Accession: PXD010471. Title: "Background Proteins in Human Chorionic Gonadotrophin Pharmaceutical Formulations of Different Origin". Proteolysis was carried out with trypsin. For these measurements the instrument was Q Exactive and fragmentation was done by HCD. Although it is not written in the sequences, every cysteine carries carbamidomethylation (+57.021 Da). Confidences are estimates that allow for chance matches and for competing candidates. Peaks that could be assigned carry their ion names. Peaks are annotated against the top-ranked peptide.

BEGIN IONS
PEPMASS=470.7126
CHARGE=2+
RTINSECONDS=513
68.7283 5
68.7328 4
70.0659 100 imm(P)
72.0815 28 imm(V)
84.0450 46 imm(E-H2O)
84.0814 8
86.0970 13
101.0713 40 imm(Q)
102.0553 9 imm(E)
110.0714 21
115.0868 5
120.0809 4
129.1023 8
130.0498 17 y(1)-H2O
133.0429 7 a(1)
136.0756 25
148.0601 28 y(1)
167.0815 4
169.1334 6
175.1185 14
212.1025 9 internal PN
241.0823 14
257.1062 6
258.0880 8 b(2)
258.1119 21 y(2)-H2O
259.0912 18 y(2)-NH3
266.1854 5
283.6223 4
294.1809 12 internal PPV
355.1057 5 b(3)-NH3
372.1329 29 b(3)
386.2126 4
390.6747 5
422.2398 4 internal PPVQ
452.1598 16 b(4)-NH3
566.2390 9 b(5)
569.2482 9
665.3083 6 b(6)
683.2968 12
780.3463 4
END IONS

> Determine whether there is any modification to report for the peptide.
Negative.

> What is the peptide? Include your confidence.
CPNPPVQE, almost certain

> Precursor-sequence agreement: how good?
Calc. m/z 470.7133, error -1.5 ppm.

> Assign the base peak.
The m/z 70.0659 peak is imm(P), meaning the immonium ion of proline.